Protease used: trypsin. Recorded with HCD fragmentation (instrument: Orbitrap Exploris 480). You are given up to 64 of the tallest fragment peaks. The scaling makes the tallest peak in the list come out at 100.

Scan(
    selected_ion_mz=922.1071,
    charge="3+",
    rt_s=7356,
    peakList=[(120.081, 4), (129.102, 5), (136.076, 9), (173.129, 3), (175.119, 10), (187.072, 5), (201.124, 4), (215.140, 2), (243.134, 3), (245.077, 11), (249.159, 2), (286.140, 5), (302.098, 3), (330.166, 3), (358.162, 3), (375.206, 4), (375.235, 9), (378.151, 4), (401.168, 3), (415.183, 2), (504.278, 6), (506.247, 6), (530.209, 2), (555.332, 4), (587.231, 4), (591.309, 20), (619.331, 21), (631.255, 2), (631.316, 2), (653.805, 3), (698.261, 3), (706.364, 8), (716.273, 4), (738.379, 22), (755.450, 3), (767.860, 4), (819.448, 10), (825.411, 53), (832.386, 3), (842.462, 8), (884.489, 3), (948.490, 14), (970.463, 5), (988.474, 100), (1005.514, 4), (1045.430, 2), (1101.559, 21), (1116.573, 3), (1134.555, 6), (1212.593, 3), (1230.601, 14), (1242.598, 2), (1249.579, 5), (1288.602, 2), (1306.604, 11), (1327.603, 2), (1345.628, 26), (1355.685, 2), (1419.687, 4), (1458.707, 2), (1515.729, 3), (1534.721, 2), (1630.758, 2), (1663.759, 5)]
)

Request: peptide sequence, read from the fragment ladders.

For precursor m/z 922.1071 and charge 3+: neutral mass 2763.299 Da.

y ladder (C-terminus first), start = water + proton (19.018):
y1 175.119: +156.101 = R
y3 375.235: +200.116 = a gap that fits L/I + S, or T + V (order open)
y4 504.278: +129.043 = E
y5 591.309: +87.031 = S
y6 738.379: +147.070 = F
y7 825.411: +87.032 = S
y8 988.474: +163.063 = Y
y9 1101.559: +113.085 = L/I
y10 1230.601: +129.042 = E
y11 1345.628: +115.027 = D
y12 1458.707: +113.079 = L/I
y13 1515.729: +57.022 = G
y14 1630.758: +115.029 = D
Subtract the last y ion from the whole peptide (MH+): 1133.55 = a stretch of undetermined residues

Reading from the N-terminal end, the b series starts at a proton (1.007):
b 375.206: +374.199 = a stretch of undetermined residues
b 506.247: +131.041 = M
b 619.331: +113.084 = L/I
b 706.364: +87.033 = S
b 819.448: +113.084 = L/I
b 948.490: +129.042 = E
b 1005.514: +57.024 = G
b 1134.555: +129.041 = E
b 1249.579: +115.024 = D
b 1306.604: +57.025 = G
b 1419.687: +113.083 = L/I
b 1534.721: +115.034 = D
b 1663.759: +129.038 = E

From these steps alone: (374.199 Da)MLSLEGEDGLDELYSFSE(200.116 Da)R. Mass does not tell L from I, so L stands for either.

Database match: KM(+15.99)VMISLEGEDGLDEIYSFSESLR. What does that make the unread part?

- KM(+15.99)V: calculated 374.199, observed 374.199
- SL: calculated 200.116, observed 200.116
Peptide mass: 2763.298 Da (calculated).

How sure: probable
Interpreted peaks: imm. F at 120.081 | imm. Y at 136.076 | int(IS-CO) at 173.129 | y1 at 175.119 | int(EG) at 187.072 | int(IS) at 201.124 | int(LE-CO) at 215.140 | int(LE) at 243.134 | int(ED) at 245.077 | int(DGL) at 286.140 | int(GED) at 302.098 | int(SLE) at 330.166 | int(LDE) at 358.162 | b3 at 375.206 | y3 at 375.235 | int(M(+15.99)VM) at 378.151 | int(DGLD) at 401.168 | int(EDGL) at 415.183 | y4 at 504.278 | b4 at 506.247 | b5-CH4SO at 555.332 | y5 at 591.309 | b5 at 619.331 | b12²⁺ at 653.805 | b6 at 706.364 | y6 at 738.379 | b7-CH4SO at 755.450 | b14²⁺ at 767.860 | b7 at 819.448 | y7 at 825.411 | b15²⁺ at 832.386 | b8-CH4SO at 884.489 | b8 at 948.490 | b17²⁺ at 970.463 | y8 at 988.474 | b9 at 1005.514 | y9 at 1101.559 | b10 at 1134.555 | y10-H2O at 1212.593 | y10 at 1230.601 | b12-CH4SO at 1242.598 | b11 at 1249.579 | b12-H2O at 1288.602 | b12 at 1306.604 | y11 at 1345.628 | b13-CH4SO at 1355.685 | b13 at 1419.687 | y12 at 1458.707 | y13 at 1515.729 | b14 at 1534.721 | y14 at 1630.758 | b15 at 1663.759